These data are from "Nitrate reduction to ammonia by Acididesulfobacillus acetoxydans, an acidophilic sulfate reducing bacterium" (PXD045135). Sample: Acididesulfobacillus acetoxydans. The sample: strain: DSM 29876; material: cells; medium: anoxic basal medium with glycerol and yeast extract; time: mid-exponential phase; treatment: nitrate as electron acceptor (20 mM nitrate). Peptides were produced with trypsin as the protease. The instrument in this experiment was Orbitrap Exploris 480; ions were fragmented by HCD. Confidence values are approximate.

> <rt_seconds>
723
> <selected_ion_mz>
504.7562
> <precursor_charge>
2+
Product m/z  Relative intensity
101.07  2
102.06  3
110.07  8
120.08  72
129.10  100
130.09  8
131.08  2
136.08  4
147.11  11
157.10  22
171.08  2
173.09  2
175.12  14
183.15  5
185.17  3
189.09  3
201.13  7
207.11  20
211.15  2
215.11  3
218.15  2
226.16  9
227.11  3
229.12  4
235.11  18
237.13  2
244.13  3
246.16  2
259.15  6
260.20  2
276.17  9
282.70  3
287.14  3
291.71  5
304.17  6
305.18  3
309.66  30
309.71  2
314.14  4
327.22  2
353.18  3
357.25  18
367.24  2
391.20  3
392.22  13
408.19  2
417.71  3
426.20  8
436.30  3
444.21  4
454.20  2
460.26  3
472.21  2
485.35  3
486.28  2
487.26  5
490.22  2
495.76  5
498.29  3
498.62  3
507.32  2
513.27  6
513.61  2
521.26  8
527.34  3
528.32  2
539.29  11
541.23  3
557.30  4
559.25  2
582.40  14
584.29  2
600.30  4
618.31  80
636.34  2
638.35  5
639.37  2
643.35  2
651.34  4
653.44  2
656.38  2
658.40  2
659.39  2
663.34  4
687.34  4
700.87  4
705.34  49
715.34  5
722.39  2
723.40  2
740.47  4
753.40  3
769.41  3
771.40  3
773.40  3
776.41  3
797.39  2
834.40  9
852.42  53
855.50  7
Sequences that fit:
1. GVFSPESSAK | 99%
Chemical formula: C44H69N11O16 | Error: +5.4 ppm | Intensity explained: 66% | Bonds covered: 8 of 9 | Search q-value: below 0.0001 | Order not shown by the fragments: G1-V2
Assigned peaks: y1 (147.11), y2 (218.15), y3 (305.18), y4 (392.22), y5 (521.26), y6 (618.31), y6(2+) (309.66), y7 (705.34), y7(2+) (353.18), y8 (852.42), b2 (157.10), b3 (304.17), b4 (391.20), y1-NH3 (130.09), y2-NH3 (201.13), y6-H2O (600.30), y7-H2O (687.34), y8-H2O (834.40), y8-H2O(2+) (417.71), a2 (129.10), a3 (276.17), internal-FS-CO (207.11), internal-PE (227.11), internal-FS (235.11), internal-SPE (314.14), internal-PESSA (472.21), E immonium (102.06), F immonium (120.08)
Looks chimeric with: EAKDLVDSAPKPIK (3+, m/z 504.29): y2 (260.20), y3 (357.25), b4 (444.21), y4 (485.35), y5 (582.40), y6 (653.44), y7 (740.47), y8 (855.50)